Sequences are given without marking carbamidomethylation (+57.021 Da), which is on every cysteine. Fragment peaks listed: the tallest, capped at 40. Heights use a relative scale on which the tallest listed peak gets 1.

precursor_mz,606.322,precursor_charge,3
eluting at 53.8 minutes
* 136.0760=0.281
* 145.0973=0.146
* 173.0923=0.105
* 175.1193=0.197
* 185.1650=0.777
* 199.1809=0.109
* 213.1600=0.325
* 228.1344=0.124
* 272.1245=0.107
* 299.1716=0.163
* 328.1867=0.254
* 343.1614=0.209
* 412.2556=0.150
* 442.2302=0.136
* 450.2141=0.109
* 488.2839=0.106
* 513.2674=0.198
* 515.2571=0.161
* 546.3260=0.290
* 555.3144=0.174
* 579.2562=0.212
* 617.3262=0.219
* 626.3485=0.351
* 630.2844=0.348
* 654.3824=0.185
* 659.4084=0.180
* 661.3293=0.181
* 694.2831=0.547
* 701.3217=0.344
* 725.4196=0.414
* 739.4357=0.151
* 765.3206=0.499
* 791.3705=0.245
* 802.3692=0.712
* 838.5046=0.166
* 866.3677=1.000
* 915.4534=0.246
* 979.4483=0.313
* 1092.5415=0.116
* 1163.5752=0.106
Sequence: LVDVGAVALITADEQM[+15.9949]R
Estimated confidence: almost certain
Lower-ranked matches: none found
Formula: C77H133N21O27S
Monoisotopic mass: 1815.9400 Da
Cleavages seen: 12 of 16
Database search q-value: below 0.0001
Order taken from the database: L1-V2, V4-A6, Q15-M16
What each peak is:
175.1193,y1
450.2141,y3
579.2562,y4
694.2831,y5
765.3206,y6
866.3677,y7
979.4483,y8
1092.5415,y9
1163.5752,y10
213.1600,b2
328.1867,b3
555.3144,b6
654.3824,b7
725.4196,b8
838.5046,b9
515.2571,y4-CH4SO
630.2844,y5-CH4SO
701.3217,y6-CH4SO
802.3692,y7-CH4SO
915.4534,y8-CH4SO
185.1650,a2
145.0973,int TA-CO
173.0923,int TA
228.1344,int VGA
272.1245,int DVG
299.1716,int GAVA
343.1614,int DVGA

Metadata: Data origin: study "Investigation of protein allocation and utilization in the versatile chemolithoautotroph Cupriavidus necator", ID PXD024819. The specimen is from Cupriavidus necator H16. Sample conditions: strain: H16 (DSM 428); genome: GCA_000009285.2; material: whole cells; setting: chemostat steady state; medium: minimal medium, ammonium limitation (fructose carbon source); dilution rate: 0.25 per hour. Protease: trypsin. Instrument and fragmentation method: Q Exactive HF, HCD.